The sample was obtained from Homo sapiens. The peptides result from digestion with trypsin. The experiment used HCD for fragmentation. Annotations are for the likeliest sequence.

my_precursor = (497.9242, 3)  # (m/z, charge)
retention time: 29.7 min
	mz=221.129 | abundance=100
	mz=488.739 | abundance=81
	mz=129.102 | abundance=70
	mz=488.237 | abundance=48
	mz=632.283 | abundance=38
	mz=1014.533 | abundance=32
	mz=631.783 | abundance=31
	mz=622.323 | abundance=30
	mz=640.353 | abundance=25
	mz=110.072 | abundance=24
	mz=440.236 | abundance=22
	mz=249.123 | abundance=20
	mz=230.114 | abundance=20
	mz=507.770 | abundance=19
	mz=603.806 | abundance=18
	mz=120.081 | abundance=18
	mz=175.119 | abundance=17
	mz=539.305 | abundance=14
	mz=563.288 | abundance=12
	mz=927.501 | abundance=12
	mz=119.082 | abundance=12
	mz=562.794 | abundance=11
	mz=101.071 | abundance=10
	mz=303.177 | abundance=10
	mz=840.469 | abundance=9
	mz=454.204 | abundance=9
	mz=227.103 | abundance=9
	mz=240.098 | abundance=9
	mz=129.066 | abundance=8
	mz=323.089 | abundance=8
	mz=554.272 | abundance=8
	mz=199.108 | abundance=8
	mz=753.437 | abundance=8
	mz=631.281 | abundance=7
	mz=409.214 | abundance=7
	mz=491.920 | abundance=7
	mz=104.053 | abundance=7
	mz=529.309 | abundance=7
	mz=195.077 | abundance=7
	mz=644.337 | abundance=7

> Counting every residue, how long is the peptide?
The peptide has 13 residues.

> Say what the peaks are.
175.119 y1, 303.177 y2, 440.236 y3, 539.305 y4, 640.353 y5, 753.437 y6, 840.469 y7, 927.501 y8, 1014.533 y9, 507.770 y9++, 622.323 y11++, 249.123 b2, 562.794 y10-H2O++, 563.288 y10-NH3++, 221.129 a2, 491.920 precursor-H2O+++, 230.114 int. TQ, 101.071 Imm-Q, 110.072 Imm-H, 120.081 Imm-F

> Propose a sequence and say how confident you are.
  TFTQSSSLTVHQR: confident

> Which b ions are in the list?
b2.